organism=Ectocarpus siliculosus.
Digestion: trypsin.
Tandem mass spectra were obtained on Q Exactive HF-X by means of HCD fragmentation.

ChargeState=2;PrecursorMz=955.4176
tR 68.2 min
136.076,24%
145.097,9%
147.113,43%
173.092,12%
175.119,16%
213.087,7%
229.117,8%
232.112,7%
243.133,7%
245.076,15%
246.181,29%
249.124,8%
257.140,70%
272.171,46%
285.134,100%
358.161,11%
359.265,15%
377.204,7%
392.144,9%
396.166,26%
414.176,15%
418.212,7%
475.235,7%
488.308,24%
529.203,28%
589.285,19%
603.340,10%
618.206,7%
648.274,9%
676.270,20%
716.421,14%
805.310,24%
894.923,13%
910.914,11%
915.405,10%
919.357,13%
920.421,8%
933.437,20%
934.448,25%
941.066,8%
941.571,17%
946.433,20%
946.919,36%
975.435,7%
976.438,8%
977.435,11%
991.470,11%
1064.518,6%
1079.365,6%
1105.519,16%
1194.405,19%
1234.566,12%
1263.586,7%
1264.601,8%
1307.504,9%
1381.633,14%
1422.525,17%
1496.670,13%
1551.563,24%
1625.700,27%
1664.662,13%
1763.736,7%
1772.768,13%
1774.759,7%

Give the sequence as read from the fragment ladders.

The precursor at m/z 955.4176, charge 2+, has a neutral mass of 1908.821 Da.

Reading the y ions from the C-terminus, with water plus a proton (19.018) as the start:
y1 147.113: +128.095 = K
y2 246.181: +99.068 = V
y3 359.265: +113.084 = L/I
y4 488.308: +129.043 = E
y5 603.340: +115.032 = D
y6 716.421: +113.081 = L/I
y8 991.470: +275.049 = a gap that could be C(+57.02) + D
y9 1105.519: +114.049 = N
y10 1234.566: +129.047 = E
y11 1381.633: +147.067 = F
y12 1496.670: +115.037 = D
y13 1625.700: +129.030 = E
y14 1772.768: +147.068 = F
The whole peptide (MH+) lies 137.06 above the last y ion, matching H

b series read N-terminus first; origin at a proton (1.007):
b2 285.134: +284.127 = a gap that could be F + H
b3 414.176: +129.042 = E
b4 529.203: +115.027 = D
b5 676.270: +147.067 = F
b6 805.310: +129.040 = E
b7 919.357: +114.047 = N
b9 1194.405: +275.048 = a gap that could be C(+57.02) + D
b10 1307.504: +113.099 = L/I
b11 1422.525: +115.021 = D
b12 1551.563: +129.038 = E
b13 1664.662: +113.099 = L/I
b14 1763.736: +99.074 = V
Interval from the last b ion to the full peptide (MH+ less H2O): 128.08 = K

Reading, N- to C-terminus: HFEDFEN{275.048}LDELVK (unresolved stretches are given as masses). L stands for leucine or isoleucine, which have the same mass.

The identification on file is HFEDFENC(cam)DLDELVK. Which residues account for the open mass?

- C(cam)D: calculated 275.058, observed 275.048
Total: 1908.820 Da calculated, 1908.821 Da from the precursor.

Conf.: 99%
Assignments: y1 = 147.11, internal-DL = 229.12, internal-EL = 243.13, internal-ED = 245.08, y2 = 246.18, a2 = 257.14, b2 = 285.13, internal-LDE = 358.16, y3 = 359.27, internal-FED = 392.14, b3-H2O = 396.17, b3 = 414.18, y4 = 488.31, b4 = 529.20, y5 = 603.34, a5 = 648.27, b5 = 676.27, y6 = 716.42, b6 = 805.31, b7 = 919.36, y8 = 991.47, y9 = 1105.52, b9 = 1194.41, y10 = 1234.57, b10 = 1307.50, y11 = 1381.63, b11 = 1422.53, y12 = 1496.67, b12 = 1551.56, y13 = 1625.70, b13 = 1664.66, b14 = 1763.74, y14 = 1772.77